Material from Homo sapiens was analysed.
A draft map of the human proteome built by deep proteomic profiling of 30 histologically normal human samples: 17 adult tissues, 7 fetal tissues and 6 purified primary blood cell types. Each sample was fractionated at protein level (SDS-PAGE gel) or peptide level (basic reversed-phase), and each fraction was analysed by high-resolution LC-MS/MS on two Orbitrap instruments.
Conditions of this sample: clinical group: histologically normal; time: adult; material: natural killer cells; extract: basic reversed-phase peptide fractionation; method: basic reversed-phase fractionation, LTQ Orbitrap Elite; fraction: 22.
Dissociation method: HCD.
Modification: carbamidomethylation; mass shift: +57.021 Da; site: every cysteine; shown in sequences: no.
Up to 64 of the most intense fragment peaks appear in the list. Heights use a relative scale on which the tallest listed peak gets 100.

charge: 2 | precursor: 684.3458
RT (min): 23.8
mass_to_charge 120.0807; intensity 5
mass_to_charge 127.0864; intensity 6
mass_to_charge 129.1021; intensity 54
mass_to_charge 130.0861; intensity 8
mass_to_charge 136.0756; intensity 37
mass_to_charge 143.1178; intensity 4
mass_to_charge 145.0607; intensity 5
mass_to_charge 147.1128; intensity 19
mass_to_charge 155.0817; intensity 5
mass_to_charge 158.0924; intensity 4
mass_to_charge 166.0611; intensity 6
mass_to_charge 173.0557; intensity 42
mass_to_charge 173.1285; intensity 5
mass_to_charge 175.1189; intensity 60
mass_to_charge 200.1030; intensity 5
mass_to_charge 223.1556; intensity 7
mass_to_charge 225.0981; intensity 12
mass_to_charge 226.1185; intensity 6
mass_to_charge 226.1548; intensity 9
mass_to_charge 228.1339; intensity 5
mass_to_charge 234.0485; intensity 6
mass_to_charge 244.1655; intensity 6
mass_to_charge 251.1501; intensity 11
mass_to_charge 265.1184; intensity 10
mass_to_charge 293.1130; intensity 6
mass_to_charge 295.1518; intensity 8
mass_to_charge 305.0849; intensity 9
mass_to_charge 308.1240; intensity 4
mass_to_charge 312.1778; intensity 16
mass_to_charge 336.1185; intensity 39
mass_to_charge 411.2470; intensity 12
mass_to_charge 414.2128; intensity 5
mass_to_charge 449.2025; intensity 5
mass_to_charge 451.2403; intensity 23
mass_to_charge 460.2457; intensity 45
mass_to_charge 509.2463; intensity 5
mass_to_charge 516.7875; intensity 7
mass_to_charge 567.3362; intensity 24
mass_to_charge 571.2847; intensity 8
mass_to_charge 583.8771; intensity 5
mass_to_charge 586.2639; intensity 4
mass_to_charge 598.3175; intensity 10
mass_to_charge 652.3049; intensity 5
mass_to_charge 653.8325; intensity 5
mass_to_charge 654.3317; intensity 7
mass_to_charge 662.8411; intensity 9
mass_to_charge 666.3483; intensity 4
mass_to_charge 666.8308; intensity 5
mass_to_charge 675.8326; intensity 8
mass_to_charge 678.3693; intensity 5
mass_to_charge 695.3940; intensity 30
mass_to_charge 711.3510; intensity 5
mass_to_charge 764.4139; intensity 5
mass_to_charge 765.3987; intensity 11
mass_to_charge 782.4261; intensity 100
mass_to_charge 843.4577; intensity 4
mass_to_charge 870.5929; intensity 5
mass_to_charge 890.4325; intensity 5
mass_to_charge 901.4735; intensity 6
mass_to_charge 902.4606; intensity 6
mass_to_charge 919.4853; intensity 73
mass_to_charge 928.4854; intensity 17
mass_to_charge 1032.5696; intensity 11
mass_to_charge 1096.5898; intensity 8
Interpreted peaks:
  175.1189 y1 +R
  312.1778 y2 +H
  411.2470 y3 +V
  567.3362 y5 +GV
  695.3940 y6 +Q
  782.4261 y7 +S
  919.4853 y8 +H
  460.2457 y8++
  1032.5696 y9 +L
  516.7875 y9++
  598.3175 y10++ +Y
  173.0557 b1 +(+43.01)-E
  336.1185 b2 +Y
  449.2025 b3 +L
  586.2639 b4 +H
  158.0924 y1-NH3
  295.1518 y2-NH3
  678.3693 y6-NH3
  764.4139 y7-H2O
  765.3987 y7-NH3
  901.4735 y8-H2O
  902.4606 y8-NH3
  451.2403 y8-H2O++
  145.0607 a1
  308.1240 a2
  675.8326 parent-NH3++
  223.1556 internal-LH-CO
  225.0981 internal-HS
  251.1501 internal-LH
  414.2128 internal-YLH
  136.0756 Imm-Y
Leading candidate: (+43.01)-EYLHSQGVVHR
Estimated confidence: 99%
Modifications: carbamylation on the N-terminus; Theoretical neutral mass: 1366.6742 Da; Error: +2.1 ppm; Explained intensity: 70%; Cleavages seen: 9 of 10; Protein: Ribosomal protein S6 kinase alpha-1 (RPS6KA1, Q15418); Measured neutral mass: 1366.677 Da; Stretches of unproven order: G7-V8